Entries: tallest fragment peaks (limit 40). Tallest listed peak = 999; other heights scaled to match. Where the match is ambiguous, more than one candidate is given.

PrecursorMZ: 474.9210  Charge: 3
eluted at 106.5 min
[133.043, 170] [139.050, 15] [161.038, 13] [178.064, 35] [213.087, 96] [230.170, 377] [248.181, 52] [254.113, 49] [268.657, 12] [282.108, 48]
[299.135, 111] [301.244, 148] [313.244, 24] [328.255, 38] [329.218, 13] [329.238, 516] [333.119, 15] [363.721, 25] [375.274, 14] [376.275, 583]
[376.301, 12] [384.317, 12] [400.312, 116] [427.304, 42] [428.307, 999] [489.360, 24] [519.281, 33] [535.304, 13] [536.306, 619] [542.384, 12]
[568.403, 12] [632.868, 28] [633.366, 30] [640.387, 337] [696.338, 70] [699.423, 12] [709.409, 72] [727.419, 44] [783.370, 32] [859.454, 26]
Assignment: [TMT6plex]-VVPDSC[Carbamidomethyl]C[Carbamidomethyl]K[TMT6plex] (99%)
Chemical formula: C54[13C]8H105N13[15N]2O18S2 | Monoisotopic mass: 1421.7413 Da | Precursor error: -0.1 ppm | Explained intensity: 86% | Backbone bonds with an ion: 6 of 7 | Source protein: CD151 antigen (CD151, P48509) | Residues: 179-186 | Measured neutral mass: 1421.741 Da | Order taken from the database: P3-D4
Marked peaks: {"b2": 428.307, "y2": 536.306, "y1": 376.275, "b1": 329.238, "intact tag": 230.170, "b4": 640.387, "imm C(cam)": 133.043, "a1": 301.244, "a2": 400.312, "int. PD": 213.087, "b5-H2O": 709.409, "y3": 696.338, "b5": 727.419, "y2-NH3": 519.281, "y4": 783.370, "a5": 699.423, "y2^2+": 268.657}

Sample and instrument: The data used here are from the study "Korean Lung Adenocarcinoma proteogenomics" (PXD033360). The sample material stems from Homo sapiens. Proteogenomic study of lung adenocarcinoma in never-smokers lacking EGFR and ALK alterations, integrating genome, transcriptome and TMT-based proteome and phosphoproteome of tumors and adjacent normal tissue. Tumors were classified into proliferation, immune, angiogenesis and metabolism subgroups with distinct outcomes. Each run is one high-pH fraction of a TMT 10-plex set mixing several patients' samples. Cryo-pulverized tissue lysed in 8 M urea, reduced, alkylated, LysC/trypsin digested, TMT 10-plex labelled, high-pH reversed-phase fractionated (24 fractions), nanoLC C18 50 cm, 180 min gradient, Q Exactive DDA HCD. Sample conditions: material: lung tissue; clinical group: never-smoker lung adenocarcinoma without EGFR or ALK alteration; extract: tryptic peptides, high-pH reversed-phase fraction, global proteome; fraction: 20. Proteolysis: trypsin. The instrument in this experiment was Q Exactive; ions were fragmented by HCD.